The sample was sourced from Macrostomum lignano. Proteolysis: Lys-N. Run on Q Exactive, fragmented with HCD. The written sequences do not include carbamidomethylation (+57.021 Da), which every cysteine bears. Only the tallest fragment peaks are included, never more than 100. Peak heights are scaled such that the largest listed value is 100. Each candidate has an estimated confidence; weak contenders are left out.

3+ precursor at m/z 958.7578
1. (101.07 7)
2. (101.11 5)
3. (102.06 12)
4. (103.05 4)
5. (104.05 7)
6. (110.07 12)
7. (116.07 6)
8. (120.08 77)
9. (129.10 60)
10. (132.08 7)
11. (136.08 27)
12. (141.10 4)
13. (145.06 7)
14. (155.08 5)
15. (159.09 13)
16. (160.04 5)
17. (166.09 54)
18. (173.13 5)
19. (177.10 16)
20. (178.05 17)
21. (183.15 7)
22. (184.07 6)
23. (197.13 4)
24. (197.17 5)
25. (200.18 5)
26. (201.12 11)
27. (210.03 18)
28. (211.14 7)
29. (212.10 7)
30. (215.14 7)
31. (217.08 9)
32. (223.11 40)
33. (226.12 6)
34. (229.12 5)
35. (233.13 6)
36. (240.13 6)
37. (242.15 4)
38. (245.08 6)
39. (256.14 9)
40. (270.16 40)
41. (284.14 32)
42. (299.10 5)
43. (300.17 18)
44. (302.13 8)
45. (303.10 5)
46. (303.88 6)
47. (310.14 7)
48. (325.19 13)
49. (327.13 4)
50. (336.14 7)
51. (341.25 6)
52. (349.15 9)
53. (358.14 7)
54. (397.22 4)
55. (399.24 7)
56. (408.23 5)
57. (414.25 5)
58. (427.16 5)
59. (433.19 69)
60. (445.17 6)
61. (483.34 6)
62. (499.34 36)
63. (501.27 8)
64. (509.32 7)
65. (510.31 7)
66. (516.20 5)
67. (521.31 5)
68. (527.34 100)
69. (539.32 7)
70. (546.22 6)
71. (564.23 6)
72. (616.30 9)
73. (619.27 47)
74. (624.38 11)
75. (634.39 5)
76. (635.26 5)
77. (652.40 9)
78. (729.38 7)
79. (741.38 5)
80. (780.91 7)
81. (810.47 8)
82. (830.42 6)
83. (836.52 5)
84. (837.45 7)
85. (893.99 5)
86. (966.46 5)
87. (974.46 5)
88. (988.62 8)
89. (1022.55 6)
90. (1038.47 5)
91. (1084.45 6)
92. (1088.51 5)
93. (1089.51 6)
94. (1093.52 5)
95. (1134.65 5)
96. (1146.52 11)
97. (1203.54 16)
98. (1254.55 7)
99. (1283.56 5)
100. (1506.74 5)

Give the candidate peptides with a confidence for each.
KSLGDDLTEEDIDDMIRETDTDGSGF (99%)

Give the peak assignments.
| m/z | ion |
|---|---|
| 101.11 | a1 |
| 102.06 | imm E |
| 104.05 | imm M |
| 120.08 | imm F |
| 166.09 | y1 |
| 223.11 | y2 |
| 310.14 | y3 |
| 349.15 | y4-H2O |
| 501.27 | b5 |
| 616.30 | b6 |
| 729.38 | b7 |
| 830.42 | b8 |
| 1038.47 | b18²⁺ |
| 1084.45 | y10 |
| 1088.51 | b10 |
| 1146.52 | b20²⁺ |
| 1203.54 | b11 |
| 1254.55 | b22²⁺ |

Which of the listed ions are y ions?
y1, y2, y3 and y10.

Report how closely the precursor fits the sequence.
+4.1 ppm, based on a calculated m/z of 958.7538.

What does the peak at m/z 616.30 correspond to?
Ion b6 is the peak at m/z 616.30: the first 6 residues (KSLGDD), charge 1+.

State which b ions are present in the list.
b5, b6, b7, b8, b10, b11, b18, b20 and b22.